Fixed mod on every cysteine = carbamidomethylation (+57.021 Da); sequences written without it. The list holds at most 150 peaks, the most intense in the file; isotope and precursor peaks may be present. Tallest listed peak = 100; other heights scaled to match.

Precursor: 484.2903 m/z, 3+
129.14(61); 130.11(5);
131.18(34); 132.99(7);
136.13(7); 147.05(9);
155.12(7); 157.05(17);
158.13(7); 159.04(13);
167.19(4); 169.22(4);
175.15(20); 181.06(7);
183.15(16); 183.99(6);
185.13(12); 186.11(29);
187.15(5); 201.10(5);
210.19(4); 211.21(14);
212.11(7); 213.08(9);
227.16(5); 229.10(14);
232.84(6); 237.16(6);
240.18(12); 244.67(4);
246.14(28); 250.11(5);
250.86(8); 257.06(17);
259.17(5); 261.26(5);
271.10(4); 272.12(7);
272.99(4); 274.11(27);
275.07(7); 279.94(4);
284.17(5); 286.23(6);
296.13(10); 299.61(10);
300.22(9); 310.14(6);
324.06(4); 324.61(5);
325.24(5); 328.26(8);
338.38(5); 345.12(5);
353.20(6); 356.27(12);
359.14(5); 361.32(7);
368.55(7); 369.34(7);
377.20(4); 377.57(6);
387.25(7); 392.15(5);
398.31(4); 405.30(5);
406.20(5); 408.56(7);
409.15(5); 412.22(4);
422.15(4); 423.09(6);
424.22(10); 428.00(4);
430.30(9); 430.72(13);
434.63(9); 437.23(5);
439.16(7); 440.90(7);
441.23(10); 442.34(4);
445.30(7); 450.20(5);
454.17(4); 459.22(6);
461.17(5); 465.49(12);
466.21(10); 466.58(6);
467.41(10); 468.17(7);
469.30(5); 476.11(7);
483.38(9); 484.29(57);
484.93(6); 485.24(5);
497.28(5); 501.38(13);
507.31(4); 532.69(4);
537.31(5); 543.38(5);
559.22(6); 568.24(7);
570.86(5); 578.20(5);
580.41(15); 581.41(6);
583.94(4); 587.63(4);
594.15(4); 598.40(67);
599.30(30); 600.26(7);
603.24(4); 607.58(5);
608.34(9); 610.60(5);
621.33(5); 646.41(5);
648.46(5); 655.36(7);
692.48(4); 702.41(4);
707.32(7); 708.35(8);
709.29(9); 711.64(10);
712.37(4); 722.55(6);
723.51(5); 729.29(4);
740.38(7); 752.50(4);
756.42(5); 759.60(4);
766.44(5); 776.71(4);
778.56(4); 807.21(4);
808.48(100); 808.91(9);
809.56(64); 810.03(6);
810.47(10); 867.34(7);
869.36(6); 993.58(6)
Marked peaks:
157.05 y1-H2O
175.15 y1
246.14 y2
274.11 b2
356.27 y7++
387.25 b3
430.30 y4
501.38 y5
580.41 y6-H2O
598.40 y6
599.30 y6 isotope
740.38 b7
808.48 y8
Assignment: LCLAGKPLPAAIAR - 99%
Theoretical neutral mass: 1449.8490 Da
Cleavages seen: 9 of 13
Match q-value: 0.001
From protein: MPN domain-containing protein (CHLRE_03g176651v5, A0A2K3DXF9)
Location: 240-253

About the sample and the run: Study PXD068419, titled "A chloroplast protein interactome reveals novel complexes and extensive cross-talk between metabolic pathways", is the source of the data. Organism(s): Chlamydomonas reinhardtii. Experimental condition: material: cells; genotype: expressing Venus-3xFLAG-tagged chloroplast protein; treatment: anti-FLAG affinity purification; medium: TP medium, air bubbling, 150 umol photons m-2 s-1 light; extract: FLAG pull-down eluate, in-gel tryptic digest. For digestion, trypsin was used. MS/MS acquired on Orbitrap Fusion Lumos. MS2 resolution: low (0.5 m/z tolerance).